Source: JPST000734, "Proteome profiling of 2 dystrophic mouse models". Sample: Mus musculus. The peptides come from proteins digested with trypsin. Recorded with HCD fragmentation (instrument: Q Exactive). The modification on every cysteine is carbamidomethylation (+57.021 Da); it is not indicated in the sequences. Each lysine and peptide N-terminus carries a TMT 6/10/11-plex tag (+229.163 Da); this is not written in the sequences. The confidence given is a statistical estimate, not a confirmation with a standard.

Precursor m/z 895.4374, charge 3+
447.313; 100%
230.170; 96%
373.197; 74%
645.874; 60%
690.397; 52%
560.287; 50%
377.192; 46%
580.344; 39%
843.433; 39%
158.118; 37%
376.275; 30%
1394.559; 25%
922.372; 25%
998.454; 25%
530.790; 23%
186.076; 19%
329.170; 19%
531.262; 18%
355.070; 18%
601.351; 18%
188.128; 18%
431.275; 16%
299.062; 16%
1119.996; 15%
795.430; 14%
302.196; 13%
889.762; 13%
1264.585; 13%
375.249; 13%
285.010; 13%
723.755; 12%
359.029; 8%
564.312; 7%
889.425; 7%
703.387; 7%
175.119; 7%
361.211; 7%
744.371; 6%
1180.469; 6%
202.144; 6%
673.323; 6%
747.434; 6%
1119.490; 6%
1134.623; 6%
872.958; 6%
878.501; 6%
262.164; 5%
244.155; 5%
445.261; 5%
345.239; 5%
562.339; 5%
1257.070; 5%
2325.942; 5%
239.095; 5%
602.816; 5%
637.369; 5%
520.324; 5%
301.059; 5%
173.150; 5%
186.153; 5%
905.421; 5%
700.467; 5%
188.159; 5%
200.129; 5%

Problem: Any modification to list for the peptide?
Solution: No, none.

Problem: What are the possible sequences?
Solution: GTGDCSDEEVDGKADGADAK
ID confidence: 0.99

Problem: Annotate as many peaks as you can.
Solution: 447.31 (y2), 230.17 (cleaved tag), 645.87 (y9^2), 690.40 (y5), 560.29 (b4), 376.28 (y1), 1394.56 (b11), 922.37 (b7), 601.35 (int DGKA), 1120.00 (b18^2 iso1), 889.76 (prec-NH3^3), 889.43 (prec-H2O^3), 703.39 (y10^2), 1180.47 (b9), 1119.49 (b18^2), 872.96 (y13-H2O^2), 445.26 (b3), 562.34 (y3)

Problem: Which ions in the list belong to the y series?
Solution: y1, y2, y3, y5, y9 and y10.

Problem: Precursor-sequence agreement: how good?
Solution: The theoretical value, m/z 895.4357, yields a relative error of +1.9 ppm.